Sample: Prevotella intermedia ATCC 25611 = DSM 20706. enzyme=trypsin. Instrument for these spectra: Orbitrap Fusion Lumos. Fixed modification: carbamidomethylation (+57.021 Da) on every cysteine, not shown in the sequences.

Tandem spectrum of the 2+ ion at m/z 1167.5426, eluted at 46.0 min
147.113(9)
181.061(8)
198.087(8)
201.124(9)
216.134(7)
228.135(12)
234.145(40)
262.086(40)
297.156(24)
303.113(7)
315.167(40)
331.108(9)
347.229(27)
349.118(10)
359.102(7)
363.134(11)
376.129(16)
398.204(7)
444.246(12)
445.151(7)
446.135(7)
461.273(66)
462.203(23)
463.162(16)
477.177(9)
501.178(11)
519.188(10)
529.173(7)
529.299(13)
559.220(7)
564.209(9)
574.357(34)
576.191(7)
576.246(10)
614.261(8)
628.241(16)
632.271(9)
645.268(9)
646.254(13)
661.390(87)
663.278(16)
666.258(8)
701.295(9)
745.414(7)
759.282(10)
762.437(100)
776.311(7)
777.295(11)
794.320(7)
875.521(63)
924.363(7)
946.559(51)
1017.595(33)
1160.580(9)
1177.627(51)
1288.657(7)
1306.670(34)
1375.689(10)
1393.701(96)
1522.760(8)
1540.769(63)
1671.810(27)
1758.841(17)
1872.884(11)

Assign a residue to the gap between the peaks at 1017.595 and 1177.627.
The gap equals 160.032 and corresponds to cysteine (C) with carbamidomethylation, which has a residue mass of 160.031.

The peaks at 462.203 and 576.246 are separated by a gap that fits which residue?
The two peaks differ by 114.043; this matches asparagine (N), residue mass 114.043.

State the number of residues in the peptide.
Length: 21 residues.

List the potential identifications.
VTNM[Oxidation]NSMFSECAALTSLNLSK
Probability correct: 0.99

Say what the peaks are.
y1 at 147.113; y2 at 234.145; y3 at 347.229; y4 at 461.273; y5 at 574.357; y6 at 661.390; y7 at 762.437; y8 at 875.521; y9 at 946.559; y10 at 1017.595; y11 at 1177.627; y12 at 1306.670; y13 at 1393.701; y14 at 1540.769; y15 at 1671.810; y16 at 1758.841; y17 at 1872.884; b2 at 201.124; b3 at 315.167; b4 at 462.203; b5 at 576.246; b6 at 663.278; b7 at 794.320; y2-H2O at 216.134; y4-NH3 at 444.246; y7-NH3 at 745.414; y12-H2O at 1288.657; y13-H2O at 1375.689; y14-H2O at 1522.760; b3-H2O at 297.156; b4-CH4SO at 398.204; b5-NH3 at 559.220; b6-H2O at 645.268; b6-NH3 at 646.254; b7-H2O at 776.311; b7-NH3 at 777.295; b8-NH3 at 924.363; int(LN) at 228.135; int(NM[Oxidation]) at 262.086; int(CAA) at 303.113; int(M[Oxidation]NS-H2O) at 331.108; int(M[Oxidation]NS) at 349.118; int(TNM[Oxidation]) at 363.134; int(NM[Oxidation]N) at 376.129; int(NM[Oxidation]NS) at 463.162; int(TNM[Oxidation]N) at 477.177

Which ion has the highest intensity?
At m/z 762.437 the ion is y7, which denotes the last 7 residues (TSLNLSK), charge 1+.

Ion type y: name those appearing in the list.
y1, y2, y3, y4, y5, y6, y7, y8, y9, y10, y11, y12, y13, y14, y15, y16 and y17.

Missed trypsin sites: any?
Count: 0.

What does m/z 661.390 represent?
Peak m/z 661.390 -> y6: the last 6 residues (SLNLSK), charge 1+.